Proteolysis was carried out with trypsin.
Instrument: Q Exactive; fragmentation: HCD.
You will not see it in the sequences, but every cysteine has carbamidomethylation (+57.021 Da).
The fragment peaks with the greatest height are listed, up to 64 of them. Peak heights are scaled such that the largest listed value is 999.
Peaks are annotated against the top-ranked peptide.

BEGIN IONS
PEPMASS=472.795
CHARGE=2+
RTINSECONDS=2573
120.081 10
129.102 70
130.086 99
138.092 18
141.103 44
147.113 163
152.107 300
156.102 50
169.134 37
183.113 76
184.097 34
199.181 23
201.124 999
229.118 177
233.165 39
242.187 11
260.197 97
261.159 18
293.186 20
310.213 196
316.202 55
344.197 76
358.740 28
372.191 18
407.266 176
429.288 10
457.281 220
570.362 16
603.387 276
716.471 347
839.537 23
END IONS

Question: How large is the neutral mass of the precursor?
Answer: 943.575 Da, from (m/z − 1.00728) × 2.

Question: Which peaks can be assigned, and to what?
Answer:
  147.113 y1 +K
  260.197 y2 +L
  407.266 y3 +F
  603.387 y4 +K[Crotonyl]
  716.471 y5 +L
  358.740 y5^2
  229.118 b2 +DL
  129.102 y1-H2O
  130.086 y1-NH3
  242.187 y2-H2O
  201.124 a2
  233.165 internal FL-CO
  261.159 internal FL
  310.213 internal LK[Crotonyl]
  316.202 internal K[Crotonyl]F-CO
  344.197 internal K[Crotonyl]F
  457.281 internal LK[Crotonyl]F
  570.362 internal LLK[Crotonyl]F
  120.081 imm F

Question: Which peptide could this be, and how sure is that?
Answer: DLLK[Crotonyl]FLK
Reliability: high, 99%

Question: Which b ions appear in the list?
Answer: b2.

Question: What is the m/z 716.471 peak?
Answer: Ion y5 is the peak at m/z 716.471: the last 5 residues (LKFLK), charge 1+.

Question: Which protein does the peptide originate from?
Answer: DNA-directed RNA polymerase subunit beta' (rpoC, P0A8T8), residues 3 to 9.

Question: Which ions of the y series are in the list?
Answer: y1, y2, y3, y4 and y5.